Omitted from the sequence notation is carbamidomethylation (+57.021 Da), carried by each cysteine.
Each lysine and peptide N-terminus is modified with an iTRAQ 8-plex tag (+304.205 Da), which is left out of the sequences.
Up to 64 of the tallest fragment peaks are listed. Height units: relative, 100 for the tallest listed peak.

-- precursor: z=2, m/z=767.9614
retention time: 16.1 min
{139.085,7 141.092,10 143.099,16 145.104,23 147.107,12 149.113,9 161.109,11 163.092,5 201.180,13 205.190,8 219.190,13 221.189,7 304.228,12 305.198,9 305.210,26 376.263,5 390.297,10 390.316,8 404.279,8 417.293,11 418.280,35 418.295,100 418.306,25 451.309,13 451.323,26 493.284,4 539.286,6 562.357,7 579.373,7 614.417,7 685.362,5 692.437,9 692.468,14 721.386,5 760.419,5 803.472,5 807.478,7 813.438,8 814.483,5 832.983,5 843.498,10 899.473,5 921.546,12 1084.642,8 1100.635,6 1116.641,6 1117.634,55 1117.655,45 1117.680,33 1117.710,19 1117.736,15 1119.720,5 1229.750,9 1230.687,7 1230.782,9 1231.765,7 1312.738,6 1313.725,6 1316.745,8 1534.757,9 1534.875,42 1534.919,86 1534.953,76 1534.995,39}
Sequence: IPVGGN[Deamidated]LQK, fairly confident
Formula: C55[13C]14H119N17[15N]2O19 | Precursor error: -16.8 ppm | Explained intensity: 33% | Backbone bonds with an ion: 6 of 8 | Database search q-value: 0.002 | Species: Arachis hypogaea | Residues whose order the peaks leave open: P2-V3
Fragment matches: 390.297 a1, 418.295 b1, 451.323 y1, 539.286 int. PVGGN[Deamidated]L, 562.357 y2-17, 579.373 y2, 614.417 b3, 692.468 y3, 807.478 y4, 843.498 b6, 921.546 y6, 1084.642 b8, 1100.635 y8-17, 1117.655 y8, 1534.953 precursor

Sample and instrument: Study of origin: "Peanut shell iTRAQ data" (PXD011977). Source species: Arachis hypogaea. Enzymatic digestion was performed using trypsin. The measurements were made on TripleTOF 5600.